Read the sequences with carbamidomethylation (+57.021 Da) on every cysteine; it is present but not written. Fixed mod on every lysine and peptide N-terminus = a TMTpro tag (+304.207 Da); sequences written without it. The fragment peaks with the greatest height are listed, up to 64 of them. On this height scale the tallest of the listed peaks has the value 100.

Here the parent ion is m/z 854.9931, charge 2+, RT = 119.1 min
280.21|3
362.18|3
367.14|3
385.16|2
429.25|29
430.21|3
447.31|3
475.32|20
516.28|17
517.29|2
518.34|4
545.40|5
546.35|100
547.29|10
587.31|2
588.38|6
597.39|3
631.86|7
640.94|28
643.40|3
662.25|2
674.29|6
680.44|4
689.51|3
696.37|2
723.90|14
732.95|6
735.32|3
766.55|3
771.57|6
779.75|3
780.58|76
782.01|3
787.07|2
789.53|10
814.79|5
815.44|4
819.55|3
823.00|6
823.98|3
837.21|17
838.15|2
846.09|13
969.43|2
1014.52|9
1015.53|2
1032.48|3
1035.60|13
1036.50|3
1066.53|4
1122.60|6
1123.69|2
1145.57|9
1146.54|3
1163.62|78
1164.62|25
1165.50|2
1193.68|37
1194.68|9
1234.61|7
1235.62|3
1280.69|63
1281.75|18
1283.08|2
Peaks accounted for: 429.25 -> y4 | 516.28 -> y5 +S | 587.31 -> y6 +A | 674.29 -> y7 +S | 969.43 -> y10 +PPT | 1066.53 -> y11 +P | 1163.62 -> y12 +P | 1234.61 -> y13 +A | 362.18 -> b1 +G | 475.32 -> b2 +L | 546.35 -> b3 +A | 643.40 -> b4 +P | 1035.60 -> b8 | 1122.60 -> b9 +S | 1193.68 -> b10 +A | 1280.69 -> b11 +S | 1145.57 -> y12-H2O | 819.55 -> b6-H2O | 447.31 -> a2 | 518.34 -> a3 | 846.09 -> p-H2O 2+ | 430.21 -> y4 iso1 | 517.29 -> y5 iso1 | 547.29 -> b3 iso1 | 1036.50 -> b8 iso1 | 1123.69 -> b9 iso1 | 1146.54 -> y12-H2O iso1 | 1164.62 -> y12 iso1 | 1194.68 -> b10 iso1 | 1235.62 -> y13 iso1 | 1281.75 -> b11 iso1
Interpretation: GLAPPPPTSASPSLL
Match probability: 99%
Theoretical neutral mass: 1707.9732 Da | Precursor mass error: -0.9 ppm | Bonds covered: 9 of 14 | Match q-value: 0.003 | Organism: Homo sapiens | Neutral mass: 1707.972 Da | Order not shown by the fragments: P6-T8, P12-L15

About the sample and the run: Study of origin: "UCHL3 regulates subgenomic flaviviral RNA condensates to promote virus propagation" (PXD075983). The sample was sourced from Homo sapiens. Sample conditions: strain: HEK293; material: streptavidin pulldown of cell lysate; extract: biotinylated proteins (BASU proximity labelling, streptavidin enrichment); mixed conditions: ZIKV sfRNA-BoxB or control RNA motif, Zika virus or mock infection. Proteolysis was carried out with trypsin. MS instrument: Q Exactive HF | fragmentation: CID. MS2 resolution: low (0.5 m/z tolerance).